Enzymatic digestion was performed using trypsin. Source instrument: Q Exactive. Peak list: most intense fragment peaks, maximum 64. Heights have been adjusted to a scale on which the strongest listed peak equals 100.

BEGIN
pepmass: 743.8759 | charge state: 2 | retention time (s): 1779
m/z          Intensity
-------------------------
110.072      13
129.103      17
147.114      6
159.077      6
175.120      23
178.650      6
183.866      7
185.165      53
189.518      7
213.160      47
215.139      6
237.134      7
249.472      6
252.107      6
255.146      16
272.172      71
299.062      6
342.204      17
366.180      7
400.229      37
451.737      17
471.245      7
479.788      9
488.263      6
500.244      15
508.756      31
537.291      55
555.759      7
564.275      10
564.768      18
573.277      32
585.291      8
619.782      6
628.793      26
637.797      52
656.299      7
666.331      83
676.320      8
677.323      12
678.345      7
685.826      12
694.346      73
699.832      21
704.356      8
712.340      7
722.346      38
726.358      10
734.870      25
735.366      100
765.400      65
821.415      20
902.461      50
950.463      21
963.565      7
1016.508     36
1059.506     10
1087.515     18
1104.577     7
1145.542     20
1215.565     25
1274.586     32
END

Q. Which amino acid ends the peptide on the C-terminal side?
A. Arginine (R)

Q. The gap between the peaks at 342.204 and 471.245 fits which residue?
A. That is a gap of 129.041, so it matches glutamate (E) (residue mass 129.043).

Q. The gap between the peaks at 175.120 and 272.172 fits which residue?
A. Between the peaks lies a gap of 97.052, matching proline (P), for which the residue mass is 97.053.

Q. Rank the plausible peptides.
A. VLEENHVEHQPR (prob. 0.99)

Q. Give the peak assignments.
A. 110.072 imm. H; 175.120 y1+; 185.165 a2+; 213.160 b2+; 237.134 internal HV; 255.146 y2-NH3+; 272.172 y2+; 342.204 b3+; 366.180 internal HVE; 400.229 y3+; 451.737 y7++; 471.245 b4+; 500.244 y8-NH3++; 508.756 y8++; 537.291 y4+; 564.275 y9-H2O++; 564.768 y9-NH3++; 573.277 y9++; 585.291 b5+; 628.793 y10-H2O++; 637.797 y10++; 666.331 y5+; 685.826 y11-NH3++; 694.346 y11++; 722.346 b6+; 734.870 p-H2O++; 735.366 p-NH3++; 765.400 y6+; 821.415 b7+; 902.461 y7+; 950.463 b8+; 1016.508 y8+; 1087.515 b9+; 1145.542 y9+; 1215.565 b10+; 1274.586 y10+

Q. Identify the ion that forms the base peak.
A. The ion p-NH3++ gives the peak at m/z 735.366; it corresponds to the whole peptide after loss of ammonia.